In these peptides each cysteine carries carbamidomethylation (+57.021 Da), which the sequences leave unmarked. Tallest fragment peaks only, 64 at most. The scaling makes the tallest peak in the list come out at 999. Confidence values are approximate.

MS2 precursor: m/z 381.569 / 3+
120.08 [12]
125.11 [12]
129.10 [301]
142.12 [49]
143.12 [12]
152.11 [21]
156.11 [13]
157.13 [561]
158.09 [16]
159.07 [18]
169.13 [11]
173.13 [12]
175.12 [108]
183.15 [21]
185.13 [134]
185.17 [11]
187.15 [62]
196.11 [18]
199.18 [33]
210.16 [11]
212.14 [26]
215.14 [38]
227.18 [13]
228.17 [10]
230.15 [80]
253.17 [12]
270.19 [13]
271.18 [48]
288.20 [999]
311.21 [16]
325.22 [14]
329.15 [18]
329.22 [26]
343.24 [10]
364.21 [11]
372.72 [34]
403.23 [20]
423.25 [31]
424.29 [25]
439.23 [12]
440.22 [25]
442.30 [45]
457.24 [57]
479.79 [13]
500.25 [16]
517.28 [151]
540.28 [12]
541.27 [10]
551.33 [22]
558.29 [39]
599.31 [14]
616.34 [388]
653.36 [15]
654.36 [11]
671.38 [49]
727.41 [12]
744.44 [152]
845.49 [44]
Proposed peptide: ALLTKVNDLR
Confidence: 0.99
Mods: none
Elemental formula: C50H91N15O15
Theoretical neutral mass: 1141.6819 Da
Explained intensity: 81%
Bond coverage: 8 of 9
Order not fixed by the main ion series: A1-L2
Annotation: 157.13 a2; 158.09 y1-NH3; 175.12 y1; 185.13 b2; 187.15 int(LT-CO); 199.18 int(LL-CO); 212.14 int(TK-H2O); 215.14 int(LT); 227.18 int(LL); 228.17 int(KV); 230.15 int(TK); 270.19 y2-H2O; 271.18 y2-NH3; 288.20 y2; 311.21 int(TKV-H2O); 325.22 int(LTK-H2O); 329.15 int(VND); 329.22 int(TKV); 343.24 int(LTK); 364.21 y6-NH3++; 372.72 y6++; 403.23 y3; 423.25 y7++; 442.30 int(LTKV); 457.24 int(KVND); 479.79 y8++; 500.25 y4-NH3; 517.28 y4; 599.31 y5-NH3; 616.34 y5; 727.41 y6-NH3; 744.44 y6; 845.49 y7

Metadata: The sample under study is from Homo sapiens. Protein cleavage by trypsin. Fragmentation was carried out by HCD.